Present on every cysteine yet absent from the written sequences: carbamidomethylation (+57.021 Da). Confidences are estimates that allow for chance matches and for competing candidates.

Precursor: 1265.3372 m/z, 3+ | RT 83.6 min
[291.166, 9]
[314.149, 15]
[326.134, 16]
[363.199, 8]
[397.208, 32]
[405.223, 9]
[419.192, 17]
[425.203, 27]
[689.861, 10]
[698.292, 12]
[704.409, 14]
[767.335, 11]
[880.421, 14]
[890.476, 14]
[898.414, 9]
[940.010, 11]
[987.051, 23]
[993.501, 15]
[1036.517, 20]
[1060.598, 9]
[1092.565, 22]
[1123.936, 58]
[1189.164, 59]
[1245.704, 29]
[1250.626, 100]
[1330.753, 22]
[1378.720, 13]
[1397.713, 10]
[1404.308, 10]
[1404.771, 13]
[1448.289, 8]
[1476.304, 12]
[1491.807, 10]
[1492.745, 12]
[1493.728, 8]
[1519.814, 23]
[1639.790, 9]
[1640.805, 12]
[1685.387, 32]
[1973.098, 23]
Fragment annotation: 291.166 = y3 +SGK; 698.292 = y6 +YED; 898.414 = y8 +TV; 1250.626 = y12; 1378.720 = y13 +K; 689.861 = y13^2+; 1491.807 = y14 +L; 1973.098 = y19; 987.051 = y19^2+; 1189.164 = y23^2+; 1245.704 = y24^2+ +L; 1330.753 = y26^2+ +GI; 1476.304 = y29^2+ +GSF; 1519.814 = y30^2+ +S; 1685.387 = y33^2+ +PSF; 326.134 = b3 +(-17.03)-QVD; 425.203 = b4 +V; 397.208 = a4; 405.223 = int. PAHV; 419.192 = int. PSFS
Proposed peptide: (-17.03)-QVDVPSFSGSFGILPAHVPTLAVLKPGVVTVYEDSGK (90%)
Modifications: cyclisation to pyroglutamate on the N-terminus; Theoretical neutral mass: 3792.9978 Da; Error: -2.1 ppm; Matched intensity: 62%; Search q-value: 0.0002; From protein: ATP synthase F(1) complex subunit delta, mitochondrial (PSYICH_LOCUS3320, A0A9P0CQA7); Residues the ladder does not order: Q1-D3, P5-F7, G9-F11, G12-I13, P15-V18, P19-V23, P26-V29, T30-V31, Y32-D34, S35-K37

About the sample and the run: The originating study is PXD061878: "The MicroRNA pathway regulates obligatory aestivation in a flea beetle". Source species: Psylliodes chrysocephalus. The sample: material: whole body, adult females (pool of 4). Proteolysis: trypsin. Fragment spectra were generated by HCD and measured on Q Exactive.